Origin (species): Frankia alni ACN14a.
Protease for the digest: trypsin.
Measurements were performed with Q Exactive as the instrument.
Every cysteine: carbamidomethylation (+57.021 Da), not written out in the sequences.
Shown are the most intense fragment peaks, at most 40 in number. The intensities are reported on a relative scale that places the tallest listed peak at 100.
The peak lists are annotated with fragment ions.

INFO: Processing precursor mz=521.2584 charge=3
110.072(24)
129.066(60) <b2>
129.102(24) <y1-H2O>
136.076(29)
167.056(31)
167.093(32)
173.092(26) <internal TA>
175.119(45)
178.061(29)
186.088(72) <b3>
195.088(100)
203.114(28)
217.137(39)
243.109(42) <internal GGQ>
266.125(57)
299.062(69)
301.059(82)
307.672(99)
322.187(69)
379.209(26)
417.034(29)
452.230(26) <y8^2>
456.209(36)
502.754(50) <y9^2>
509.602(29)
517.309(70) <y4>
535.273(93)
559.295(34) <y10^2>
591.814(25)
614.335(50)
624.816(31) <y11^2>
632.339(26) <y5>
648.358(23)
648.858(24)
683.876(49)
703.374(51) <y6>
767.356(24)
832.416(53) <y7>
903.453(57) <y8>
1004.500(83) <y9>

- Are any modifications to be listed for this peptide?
  No, there is none to report.

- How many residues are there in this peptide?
  Residues: 15.

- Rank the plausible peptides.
  - AGGQMLTAEADVRDK (99%)

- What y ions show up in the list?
  y4, y5, y6, y7, y8, y9, y10 and y11.

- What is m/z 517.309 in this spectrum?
  It is y4 at m/z 517.309: the last 4 residues (VRDK), charge 1+.